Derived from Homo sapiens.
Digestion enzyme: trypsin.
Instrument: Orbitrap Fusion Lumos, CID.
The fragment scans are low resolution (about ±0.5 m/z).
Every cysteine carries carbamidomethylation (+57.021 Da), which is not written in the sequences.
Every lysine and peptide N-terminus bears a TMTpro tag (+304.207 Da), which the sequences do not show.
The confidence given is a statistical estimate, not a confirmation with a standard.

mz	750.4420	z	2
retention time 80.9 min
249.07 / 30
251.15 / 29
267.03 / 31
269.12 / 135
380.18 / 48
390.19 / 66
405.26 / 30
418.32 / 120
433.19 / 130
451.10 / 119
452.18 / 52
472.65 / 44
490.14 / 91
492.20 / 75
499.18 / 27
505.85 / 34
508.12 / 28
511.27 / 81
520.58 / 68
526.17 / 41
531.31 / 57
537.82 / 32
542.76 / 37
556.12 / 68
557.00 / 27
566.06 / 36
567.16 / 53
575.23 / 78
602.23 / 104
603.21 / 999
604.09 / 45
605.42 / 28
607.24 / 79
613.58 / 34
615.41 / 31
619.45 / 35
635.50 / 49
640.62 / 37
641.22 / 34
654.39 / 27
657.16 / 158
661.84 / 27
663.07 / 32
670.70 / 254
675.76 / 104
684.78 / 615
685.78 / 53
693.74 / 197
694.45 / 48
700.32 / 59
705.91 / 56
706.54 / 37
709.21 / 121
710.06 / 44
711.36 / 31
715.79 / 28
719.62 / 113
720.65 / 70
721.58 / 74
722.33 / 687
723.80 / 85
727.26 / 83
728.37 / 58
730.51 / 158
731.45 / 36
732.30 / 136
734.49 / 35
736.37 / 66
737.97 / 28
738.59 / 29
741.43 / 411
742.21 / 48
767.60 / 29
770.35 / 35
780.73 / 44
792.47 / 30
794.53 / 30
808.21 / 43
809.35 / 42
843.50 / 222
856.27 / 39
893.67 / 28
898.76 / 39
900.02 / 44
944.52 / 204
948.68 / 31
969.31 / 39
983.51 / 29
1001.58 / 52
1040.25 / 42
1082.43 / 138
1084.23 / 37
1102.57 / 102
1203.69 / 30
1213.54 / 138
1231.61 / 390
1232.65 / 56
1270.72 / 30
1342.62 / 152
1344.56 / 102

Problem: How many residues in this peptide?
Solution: Residue count: 11.

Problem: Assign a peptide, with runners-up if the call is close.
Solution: ILAQITGTEHL, 0.99

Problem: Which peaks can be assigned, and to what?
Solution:
- 251.15: y2-H2O
- 269.12: y2
- 380.18: y3-H2O
- 390.19: a1
- 418.32: b1
- 499.18: y4
- 531.31: b2
- 556.12: y5
- 557.00: y5 iso1
- 602.23: b3
- 657.16: y6
- 684.78: b10++
- 730.51: b4
- 731.45: b4 iso1
- 741.43: parent-H2O++
- 770.35: y7
- 843.50: b5
- 944.52: b6
- 983.51: b7-H2O
- 1001.58: b7
- 1082.43: y10
- 1102.57: b8
- 1213.54: b9-H2O
- 1231.61: b9
- 1232.65: b9 iso1

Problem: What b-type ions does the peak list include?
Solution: b1, b2, b3, b4, b5, b6, b7, b8, b9 and b10.

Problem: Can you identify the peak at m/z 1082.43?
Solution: The signal at m/z 1082.43 corresponds to y10, namely the last 10 residues (LAQITGTEHL), charge 1+.